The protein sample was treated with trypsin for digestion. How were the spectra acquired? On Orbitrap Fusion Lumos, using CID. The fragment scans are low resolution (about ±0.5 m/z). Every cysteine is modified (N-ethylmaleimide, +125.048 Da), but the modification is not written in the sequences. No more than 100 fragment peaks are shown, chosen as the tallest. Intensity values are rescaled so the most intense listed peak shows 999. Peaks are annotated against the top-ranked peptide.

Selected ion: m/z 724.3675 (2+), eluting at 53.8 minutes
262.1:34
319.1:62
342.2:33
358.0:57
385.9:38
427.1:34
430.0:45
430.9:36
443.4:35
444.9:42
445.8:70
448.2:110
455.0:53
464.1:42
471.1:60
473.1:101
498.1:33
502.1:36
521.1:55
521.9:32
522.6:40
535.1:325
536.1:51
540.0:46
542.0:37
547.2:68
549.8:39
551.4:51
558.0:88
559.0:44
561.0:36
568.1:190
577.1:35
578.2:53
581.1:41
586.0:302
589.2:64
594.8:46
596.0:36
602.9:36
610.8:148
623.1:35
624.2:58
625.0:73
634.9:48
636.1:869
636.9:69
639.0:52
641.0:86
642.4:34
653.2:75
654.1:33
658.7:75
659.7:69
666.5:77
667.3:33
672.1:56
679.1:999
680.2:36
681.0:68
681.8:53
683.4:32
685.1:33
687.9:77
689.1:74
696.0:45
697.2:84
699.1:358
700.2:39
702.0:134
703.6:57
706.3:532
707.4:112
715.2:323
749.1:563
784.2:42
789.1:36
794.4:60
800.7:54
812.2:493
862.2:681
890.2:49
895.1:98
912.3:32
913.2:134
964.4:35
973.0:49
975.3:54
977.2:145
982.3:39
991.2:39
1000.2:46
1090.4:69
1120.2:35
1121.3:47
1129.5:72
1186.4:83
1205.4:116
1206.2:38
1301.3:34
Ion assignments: [(636.1, "y6"), (862.2, "y8"), (749.1, "y7"), (812.2, "b7"), (699.1, "b6"), (535.1, "y5"), (715.2, "precursor-H2O++"), (586.0, "b5"), (568.1, "b5-H2O"), (913.2, "b8"), (1205.4, "y11"), (448.2, "y4"), (473.1, "b4"), (558.0, "a5"), (1186.4, "b11"), (1129.5, "b10"), (1090.4, "y10"), (636.9, "y6 isotope"), (319.1, "y3"), (358.0, "b3"), (975.3, "y9"), (455.0, "b4-H2O"), (536.1, "y5 isotope"), (430.0, "y4-H2O"), (784.2, "a7"), (444.9, "a4"), (982.3, "b9-H2O"), (700.2, "b6 isotope"), (1206.2, "y11 isotope")]
Peptide call: LEDDILITSEGSR
Reliability: near certain, 99%
Other possibilities: none found
Modified residues: none | Molecular formula: C60H102N16O25 | Calculated monoisotopic mass: 1446.7202 Da | Precursor error: +0.2 ppm | Bonds covered: 10 of 12 | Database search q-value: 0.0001 | Observed mass: 1446.720 Da | Order not fixed by the main ion series: L1-E2, S12-R13